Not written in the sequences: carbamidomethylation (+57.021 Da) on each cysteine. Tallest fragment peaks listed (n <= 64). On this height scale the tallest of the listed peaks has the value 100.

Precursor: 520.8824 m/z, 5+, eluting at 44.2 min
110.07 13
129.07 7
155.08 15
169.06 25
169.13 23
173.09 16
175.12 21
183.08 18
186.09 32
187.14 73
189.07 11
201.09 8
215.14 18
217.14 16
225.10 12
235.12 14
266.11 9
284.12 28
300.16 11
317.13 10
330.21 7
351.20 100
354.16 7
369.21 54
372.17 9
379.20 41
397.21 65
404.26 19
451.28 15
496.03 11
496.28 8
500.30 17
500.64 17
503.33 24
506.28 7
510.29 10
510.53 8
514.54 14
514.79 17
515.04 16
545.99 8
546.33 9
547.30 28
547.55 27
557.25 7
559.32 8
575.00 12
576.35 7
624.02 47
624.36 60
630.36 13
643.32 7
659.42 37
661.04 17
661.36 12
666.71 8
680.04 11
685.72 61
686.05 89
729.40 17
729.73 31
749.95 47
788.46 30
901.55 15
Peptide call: EATIMGQFSHPHILHLEGVVTKR - confident
PTMs: none; Molecular formula: C116H186N34O32S; Calculated mass: 2599.3693 Da; Error: +2.4 ppm; Share of listed intensity explained: 54%; Cleavages seen: 15 of 22; Protein match: Ephrin type-A receptor 1 (EPHA1, P21709); Position in protein: 673-695; Residues whose order the peaks leave open: E1-A2, T3-I4, P11-I13, L14-H15, G18-V19, T21-K22
Fragment ions:
y1 +R: 175.12
y3 +TK: 404.26
y4 +V: 503.33
y6 +GV: 659.42
y6^2: 330.21
y7 +E: 788.46
y8 +L: 901.55
y8^2: 451.28
y10^2 +LH: 576.35
y13^2 +PHI: 749.95
y13^3: 500.30
y14^3 +H: 545.99
y15^3 +S: 575.00
y16^3 +F: 624.02
y17^3 +Q: 666.71
y18^3 +G: 685.72
y19^3 +M: 729.40
b2 +EA: 201.09
b2-18: 183.08
b3-18: 284.12
b4-18: 397.21
a2: 173.09
LEG internal: 300.16
MGQ internal: 317.13
FSH-18 internal: 354.16
FSH internal: 372.17
imm. H: 110.07
y13^3+i: 500.64
y14^3+i: 546.33
y16^3+i: 624.36
y18^3+i: 686.05
y19^3+i: 729.73

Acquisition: Source organism: Homo sapiens. Enzyme: trypsin. MS/MS fragmentation: HCD.